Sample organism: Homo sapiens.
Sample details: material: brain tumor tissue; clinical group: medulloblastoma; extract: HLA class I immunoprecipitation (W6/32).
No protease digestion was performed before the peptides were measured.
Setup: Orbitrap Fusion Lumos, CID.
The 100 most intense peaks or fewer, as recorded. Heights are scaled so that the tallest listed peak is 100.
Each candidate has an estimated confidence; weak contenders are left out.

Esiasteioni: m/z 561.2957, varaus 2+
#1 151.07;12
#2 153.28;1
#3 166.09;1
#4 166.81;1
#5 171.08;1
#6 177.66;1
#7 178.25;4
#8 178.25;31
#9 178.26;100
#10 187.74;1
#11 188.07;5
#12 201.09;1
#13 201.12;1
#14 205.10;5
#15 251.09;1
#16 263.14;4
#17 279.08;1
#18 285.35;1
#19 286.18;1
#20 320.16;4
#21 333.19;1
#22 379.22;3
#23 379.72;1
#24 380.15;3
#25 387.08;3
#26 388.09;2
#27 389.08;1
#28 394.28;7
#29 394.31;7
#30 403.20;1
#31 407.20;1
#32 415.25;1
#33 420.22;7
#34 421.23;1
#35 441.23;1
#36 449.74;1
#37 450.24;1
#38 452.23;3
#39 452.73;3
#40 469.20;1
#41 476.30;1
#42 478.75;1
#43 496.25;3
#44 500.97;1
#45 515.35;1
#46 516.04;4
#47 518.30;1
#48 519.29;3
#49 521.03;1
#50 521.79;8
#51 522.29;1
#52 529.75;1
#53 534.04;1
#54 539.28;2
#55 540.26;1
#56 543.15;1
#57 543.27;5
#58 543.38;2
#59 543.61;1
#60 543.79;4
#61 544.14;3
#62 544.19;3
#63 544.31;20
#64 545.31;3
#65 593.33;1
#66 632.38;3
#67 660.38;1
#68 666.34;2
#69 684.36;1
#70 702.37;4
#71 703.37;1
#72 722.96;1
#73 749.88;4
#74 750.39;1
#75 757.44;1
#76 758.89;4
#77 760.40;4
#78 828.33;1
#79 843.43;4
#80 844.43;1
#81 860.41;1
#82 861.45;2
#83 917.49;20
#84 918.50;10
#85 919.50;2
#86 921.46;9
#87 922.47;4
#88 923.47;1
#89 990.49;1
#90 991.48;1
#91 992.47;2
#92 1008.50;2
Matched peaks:
y1+: 205.10
y2+: 333.19
y3+: 420.22
y4+: 519.29
y5+: 632.38
y8+: 921.46
y9+: 1008.50
b2+: 201.12
b7+: 702.37
b9+: 917.49
y3-NH3+: 403.20
y8-H2O++: 452.23
y9-H2O+: 990.49
y9-NH3+: 991.48
b7-H2O+: 684.36
b9-H2O++: 450.24
y3+ iso1: 421.23
y8-H2O++ iso1: 452.73
b7+ iso1: 703.37
b9+ iso1: 918.50
b9+ iso2: 919.50
y8+ iso1: 922.47
y8+ iso2: 923.47
Assignment: ISSSDLVSKW - confident
Modified residues: none | Theoretical neutral mass: 1120.5764 Da | Cleavages seen: 7 of 9 | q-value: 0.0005 | Taxon: Homo sapiens | Measured neutral mass: 1120.577 Da